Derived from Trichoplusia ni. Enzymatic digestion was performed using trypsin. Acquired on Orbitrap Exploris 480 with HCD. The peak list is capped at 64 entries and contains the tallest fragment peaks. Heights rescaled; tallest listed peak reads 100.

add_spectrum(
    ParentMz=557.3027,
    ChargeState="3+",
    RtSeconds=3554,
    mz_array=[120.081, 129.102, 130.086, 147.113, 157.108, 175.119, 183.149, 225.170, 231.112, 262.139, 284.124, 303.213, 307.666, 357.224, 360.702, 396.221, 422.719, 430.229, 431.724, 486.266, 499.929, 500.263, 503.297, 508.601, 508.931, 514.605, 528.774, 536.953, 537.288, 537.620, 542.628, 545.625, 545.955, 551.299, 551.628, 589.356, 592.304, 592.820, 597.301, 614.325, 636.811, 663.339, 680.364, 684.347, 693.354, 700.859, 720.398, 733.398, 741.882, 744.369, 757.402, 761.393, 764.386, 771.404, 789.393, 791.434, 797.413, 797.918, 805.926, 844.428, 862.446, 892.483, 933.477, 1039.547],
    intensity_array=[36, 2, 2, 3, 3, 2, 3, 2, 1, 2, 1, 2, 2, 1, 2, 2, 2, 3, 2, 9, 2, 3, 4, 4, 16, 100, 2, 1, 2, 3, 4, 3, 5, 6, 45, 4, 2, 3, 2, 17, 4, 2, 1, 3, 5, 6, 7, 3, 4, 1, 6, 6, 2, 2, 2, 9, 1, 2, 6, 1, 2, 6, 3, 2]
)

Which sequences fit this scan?
RISEQFTAMFRRK 99%

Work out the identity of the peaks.
120.081 is imm(F); 129.102 is y1-H2O; 130.086 is y1-NH3; 147.113 is y1; 303.213 is y2; 307.666 is b5^2; 357.224 is b3; 360.702 is y5-NH3^2; 396.221 is y6-NH3^2; 422.719 is b7-H2O^2; 431.724 is b7^2; 486.266 is b4; 551.299 is prec-H2O^3; 551.628 is prec-NH3^3; 589.356 is y4-NH3; 592.820 is y9^2; 597.301 is b5-NH3; 614.325 is b5; 684.347 is b11^2; 700.859 is y11^2; 720.398 is y5-NH3; 733.398 is a6; 744.369 is b6-NH3; 757.402 is y12^2; 761.393 is b6; 791.434 is y6-NH3; 844.428 is b7-H2O; 862.446 is b7; 892.483 is y7-NH3; 933.477 is b8; 1039.547 is y8-NH3

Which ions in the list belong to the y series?
y1, y2, y9, y11 and y12.

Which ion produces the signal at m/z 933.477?
The ion b8 accounts for m/z 933.477: the first 8 residues (RISEQFTA), charge 1+.

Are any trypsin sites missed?
Missed cleavages: 3; C-terminal to R1, R11 and R12.